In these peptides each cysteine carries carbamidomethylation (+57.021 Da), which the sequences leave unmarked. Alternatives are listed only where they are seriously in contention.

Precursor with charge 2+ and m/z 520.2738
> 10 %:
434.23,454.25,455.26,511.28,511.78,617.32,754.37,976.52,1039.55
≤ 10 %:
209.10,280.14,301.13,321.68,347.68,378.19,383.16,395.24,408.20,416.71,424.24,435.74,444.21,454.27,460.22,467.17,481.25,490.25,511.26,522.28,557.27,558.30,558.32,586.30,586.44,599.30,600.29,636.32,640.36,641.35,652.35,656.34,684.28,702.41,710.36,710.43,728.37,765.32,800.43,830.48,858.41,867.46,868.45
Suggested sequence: TALHYAAHR
Confidence: confident, 99%
Lower-ranked matches: none found
Mods: none
Elemental formula: C46H70N16O12
Precursor mass error: -2.8 ppm
Explained intensity: 33%
Backbone bonds with an ion: 5 of 8
Neutral mass: 1038.533 Da
Residues the ladder does not order: T1-A2, H8-R9
Annotated peaks: 280.14 (internal-AAH) | 434.23 (y7²⁺) | 454.25 (y4) | 511.26 (parent-H2O²⁺) | 558.30 (a5) | 586.30 (b5) | 600.29 (y5-NH3) | 617.32 (y5) | 710.36 (b7-H2O) | 728.37 (b7) | 754.37 (y6) | 867.46 (y7)

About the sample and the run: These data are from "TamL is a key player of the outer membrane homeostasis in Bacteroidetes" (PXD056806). Source species: Flavobacterium johnsoniae. Experimental condition: medium: CYE medium. The digesting enzyme was trypsin. Spectrometer: timsTOF Pro.